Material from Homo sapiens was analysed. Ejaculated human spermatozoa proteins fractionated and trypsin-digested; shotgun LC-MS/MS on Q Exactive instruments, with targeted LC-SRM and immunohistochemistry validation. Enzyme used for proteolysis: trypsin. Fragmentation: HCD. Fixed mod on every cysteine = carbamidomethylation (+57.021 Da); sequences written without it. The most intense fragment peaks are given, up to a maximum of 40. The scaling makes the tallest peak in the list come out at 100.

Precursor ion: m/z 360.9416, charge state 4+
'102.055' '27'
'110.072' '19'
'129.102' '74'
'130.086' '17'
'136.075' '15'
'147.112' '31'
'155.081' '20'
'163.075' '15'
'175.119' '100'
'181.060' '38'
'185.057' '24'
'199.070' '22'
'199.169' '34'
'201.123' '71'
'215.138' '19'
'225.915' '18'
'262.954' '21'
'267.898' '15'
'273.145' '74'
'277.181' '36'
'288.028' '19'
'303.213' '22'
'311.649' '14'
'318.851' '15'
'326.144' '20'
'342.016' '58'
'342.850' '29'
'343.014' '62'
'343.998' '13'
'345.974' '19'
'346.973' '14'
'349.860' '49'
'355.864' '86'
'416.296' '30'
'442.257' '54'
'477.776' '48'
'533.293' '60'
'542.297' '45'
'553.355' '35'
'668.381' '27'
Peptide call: EDIEASKDHLKR
Confidence: firm, 99%
Modifications: none; Molecular formula: C60H101N19O22; Calculated monoisotopic mass: 1439.7369 Da; Precursor mass error: +0.3 ppm; Matched intensity: 37%; Protein: Sperm equatorial segment protein 1 (SPESP1, Q6UW49); Neutral mass: 1439.737 Da; Order not fixed by the main ion series: E1-I3, S6-K7
Marked peaks:
'102.055' '27' <a1>
'110.072' '19' <immonium H>
'129.102' '74' <?>
'130.086' '17' <?>
'136.075' '15' <?>
'147.112' '31' <?>
'155.081' '20' <?>
'163.075' '15' <?>
'175.119' '100' <y1>
'181.060' '38' <?>
'185.057' '24' <?>
'199.070' '22' <?>
'199.169' '34' <?>
'201.123' '71' <?>
'215.138' '19' <?>
'225.915' '18' <?>
'262.954' '21' <?>
'267.898' '15' <?>
'273.145' '74' <?>
'277.181' '36' <y4++>
'288.028' '19' <?>
'303.213' '22' <y2>
'311.649' '14' <?>
'318.851' '15' <y8+++>
'326.144' '20' <?>
'342.016' '58' <?>
'342.850' '29' <?>
'343.014' '62' <?>
'343.998' '13' <?>
'345.974' '19' <?>
'346.973' '14' <?>
'349.860' '49' <?>
'355.864' '86' <?>
'416.296' '30' <y3>
'442.257' '54' <y7++>
'477.776' '48' <y8++>
'533.293' '60' <y9-H2O++>
'542.297' '45' <y9++>
'553.355' '35' <y4>
'668.381' '27' <y5>